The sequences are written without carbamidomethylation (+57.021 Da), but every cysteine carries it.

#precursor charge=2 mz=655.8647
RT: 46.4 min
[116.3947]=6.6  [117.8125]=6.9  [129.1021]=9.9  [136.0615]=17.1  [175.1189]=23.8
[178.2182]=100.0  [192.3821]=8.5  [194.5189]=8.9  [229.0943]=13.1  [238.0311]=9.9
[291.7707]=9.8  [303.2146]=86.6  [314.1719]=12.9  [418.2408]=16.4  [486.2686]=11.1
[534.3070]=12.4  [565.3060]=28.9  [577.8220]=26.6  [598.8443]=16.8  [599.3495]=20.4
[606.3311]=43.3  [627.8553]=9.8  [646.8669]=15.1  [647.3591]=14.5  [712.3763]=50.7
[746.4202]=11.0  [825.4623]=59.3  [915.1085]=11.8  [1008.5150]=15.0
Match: VGSK[GG]LFFDKR
Posterior probability: 0.99
Elemental formula: C60H95N17O16 | Error: +0.4 ppm | Explained intensity: 61% | Backbone bonds with an ion: 9 of 9 | Protein's organism: Homo sapiens | Residues the ladder does not order: none
Identified fragments:
y2 303.2146
y6 825.4623
y5 712.3763
y9^2 606.3311
y4 565.3060
y8^2 577.8220
y1 175.1189
b5 599.3495
y3 418.2408
b8 1008.5150
y7^2 534.3070
b4 486.2686
b6 746.4202
a2 129.1021

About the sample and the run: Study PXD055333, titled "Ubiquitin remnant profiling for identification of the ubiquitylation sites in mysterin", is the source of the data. Sample from Homo sapiens. Sample conditions: strain: HEK293T; material: cells; genotype: mysterin wild type overexpression; extract: K-ε-GG ubiquitin remnant peptide enrichment. Cleavage enzyme: trypsin. Fragmentation by HCD; spectra measured on Orbitrap Fusion Lumos.